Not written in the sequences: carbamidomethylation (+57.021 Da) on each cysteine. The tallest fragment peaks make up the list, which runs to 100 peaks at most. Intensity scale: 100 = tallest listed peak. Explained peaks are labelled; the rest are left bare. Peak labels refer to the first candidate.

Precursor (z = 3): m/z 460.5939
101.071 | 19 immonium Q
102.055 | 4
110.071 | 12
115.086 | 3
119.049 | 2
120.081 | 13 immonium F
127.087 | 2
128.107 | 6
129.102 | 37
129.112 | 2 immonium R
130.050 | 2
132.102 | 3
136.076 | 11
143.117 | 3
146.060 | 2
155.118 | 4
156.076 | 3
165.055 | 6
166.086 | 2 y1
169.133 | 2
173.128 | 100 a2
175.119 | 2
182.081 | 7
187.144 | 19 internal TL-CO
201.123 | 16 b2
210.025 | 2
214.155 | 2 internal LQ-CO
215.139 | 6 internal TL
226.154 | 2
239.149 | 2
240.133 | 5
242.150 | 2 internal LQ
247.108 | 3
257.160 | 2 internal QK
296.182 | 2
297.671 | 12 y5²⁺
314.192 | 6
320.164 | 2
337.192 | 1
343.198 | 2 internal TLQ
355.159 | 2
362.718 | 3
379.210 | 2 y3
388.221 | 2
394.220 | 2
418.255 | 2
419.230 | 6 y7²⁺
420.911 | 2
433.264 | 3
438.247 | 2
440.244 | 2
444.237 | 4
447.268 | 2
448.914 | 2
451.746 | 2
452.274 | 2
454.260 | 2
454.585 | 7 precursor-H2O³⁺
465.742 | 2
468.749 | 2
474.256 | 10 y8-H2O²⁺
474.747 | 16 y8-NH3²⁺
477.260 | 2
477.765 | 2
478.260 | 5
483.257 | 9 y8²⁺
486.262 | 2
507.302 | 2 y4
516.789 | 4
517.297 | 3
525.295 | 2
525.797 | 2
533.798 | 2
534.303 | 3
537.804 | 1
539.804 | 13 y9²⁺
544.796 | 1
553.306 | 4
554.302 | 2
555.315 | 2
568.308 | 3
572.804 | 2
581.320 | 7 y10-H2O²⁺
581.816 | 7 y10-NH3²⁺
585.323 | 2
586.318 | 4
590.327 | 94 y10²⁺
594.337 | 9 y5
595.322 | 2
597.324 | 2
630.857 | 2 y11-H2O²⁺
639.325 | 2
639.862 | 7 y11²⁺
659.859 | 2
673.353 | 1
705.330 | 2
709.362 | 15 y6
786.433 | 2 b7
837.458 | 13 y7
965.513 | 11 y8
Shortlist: {"TVTLQKDSKRGF": "confident"}
Mods: none; Bond coverage: 10 of 11; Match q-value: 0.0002; Protein's organism: Homo sapiens; Stretches of unproven order: R10-G11

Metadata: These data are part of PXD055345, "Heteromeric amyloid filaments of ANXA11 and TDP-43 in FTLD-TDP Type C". Source species: Homo sapiens. The digesting enzyme was chymotrypsin. Acquired on Q Exactive Plus with HCD.